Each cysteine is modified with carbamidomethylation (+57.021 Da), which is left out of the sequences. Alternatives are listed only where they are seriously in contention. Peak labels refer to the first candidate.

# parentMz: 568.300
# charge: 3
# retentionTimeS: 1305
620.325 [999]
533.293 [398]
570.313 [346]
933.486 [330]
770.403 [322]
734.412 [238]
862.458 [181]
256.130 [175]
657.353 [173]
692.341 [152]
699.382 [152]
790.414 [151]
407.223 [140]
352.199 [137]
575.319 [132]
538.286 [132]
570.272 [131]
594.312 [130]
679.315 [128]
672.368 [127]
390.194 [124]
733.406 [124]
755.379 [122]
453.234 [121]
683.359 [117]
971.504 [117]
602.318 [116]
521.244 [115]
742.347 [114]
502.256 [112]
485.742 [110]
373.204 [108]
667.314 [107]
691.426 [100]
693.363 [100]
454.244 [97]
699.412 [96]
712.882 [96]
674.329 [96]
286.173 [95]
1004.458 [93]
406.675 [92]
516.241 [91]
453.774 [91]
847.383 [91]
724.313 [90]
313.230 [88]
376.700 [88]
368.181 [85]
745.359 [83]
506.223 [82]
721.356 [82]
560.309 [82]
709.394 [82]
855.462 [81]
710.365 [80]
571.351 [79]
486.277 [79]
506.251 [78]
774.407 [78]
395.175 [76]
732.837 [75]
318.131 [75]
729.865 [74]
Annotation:
mz,ion
533.293,y5
620.325,y6
733.406,y7
862.458,y8
933.486,y9
770.403,b7
485.742,b9 2+
602.318,y6-H2O
376.700,b7-H2O 2+
Rank 1: KKPSEEAAEISGTVEK [90%]
Mods: none | Calculated mass: 1701.8785 Da | Bond coverage: 5 of 15 | Order taken from the database: K1-A7, G12-K16

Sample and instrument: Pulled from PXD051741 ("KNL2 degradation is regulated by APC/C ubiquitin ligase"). The specimen is from Arabidopsis thaliana. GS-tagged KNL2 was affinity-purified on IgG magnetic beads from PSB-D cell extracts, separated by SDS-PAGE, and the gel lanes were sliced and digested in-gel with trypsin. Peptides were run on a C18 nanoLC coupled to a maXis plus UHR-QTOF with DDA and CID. Conditions of this sample: extract: IgG bead affinity purification, in-gel tryptic digest. Enzyme used for proteolysis: trypsin. The instrument was maXis.